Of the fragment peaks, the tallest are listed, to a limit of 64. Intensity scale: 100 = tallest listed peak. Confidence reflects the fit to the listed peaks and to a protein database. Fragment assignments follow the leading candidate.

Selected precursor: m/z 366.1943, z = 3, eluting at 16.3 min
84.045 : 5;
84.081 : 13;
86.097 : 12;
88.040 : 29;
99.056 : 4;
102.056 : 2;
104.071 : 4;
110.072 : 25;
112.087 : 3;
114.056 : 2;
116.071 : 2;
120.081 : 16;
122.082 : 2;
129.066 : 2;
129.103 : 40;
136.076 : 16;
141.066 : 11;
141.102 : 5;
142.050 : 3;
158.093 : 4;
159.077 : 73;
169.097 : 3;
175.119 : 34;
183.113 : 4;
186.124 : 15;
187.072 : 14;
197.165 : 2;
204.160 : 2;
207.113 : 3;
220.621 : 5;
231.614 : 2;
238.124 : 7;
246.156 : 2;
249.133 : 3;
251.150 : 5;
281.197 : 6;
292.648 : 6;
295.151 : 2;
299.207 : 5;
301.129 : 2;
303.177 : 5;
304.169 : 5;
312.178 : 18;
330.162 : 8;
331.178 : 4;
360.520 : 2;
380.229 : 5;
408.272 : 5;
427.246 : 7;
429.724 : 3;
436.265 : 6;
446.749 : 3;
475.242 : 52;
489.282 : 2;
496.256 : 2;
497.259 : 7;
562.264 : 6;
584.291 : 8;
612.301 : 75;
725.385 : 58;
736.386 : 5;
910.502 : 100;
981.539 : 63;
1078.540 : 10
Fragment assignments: y1 +R 175.119 | y2 +H 312.178 | y3 +Y 475.242 | y3(2+) 238.124 | y4 +H 612.301 | y5 +L 725.385 | y6(2+) +K 427.246 | y7 +G 910.502 | y8 +A 981.539 | b2 +DA 187.072 | y1-17 158.093 | y2-17 295.151 | a1 88.040 | a2 159.077 | parent-17(3+) 360.520 | internal AG 129.066 | internal GK 186.124 | internal LH 251.150 | internal GKL 299.207 | internal HY 301.129 | internal GKLH 436.265 | Imm-K-17 84.081 | Imm-L/I 86.097 | Imm-H 110.072 | Imm-R-17 112.087 | Imm-Y 136.076
Rank 1: DAGKLHYHR [0.99]
Modified residues: none
Calculated monoisotopic mass: 1095.5574 Da
Share of listed intensity explained: 75%
Source protein: General transcription factor 3C polypeptide 1 (GTF3C1, Q12789)
Protein's organism: Homo sapiens

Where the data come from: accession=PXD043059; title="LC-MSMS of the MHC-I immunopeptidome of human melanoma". Organism(s): Homo sapiens. The sample: extract: MHC class I immunoprecipitated peptides. Undigested sample; no protease applied. Instrument used: orbitrap.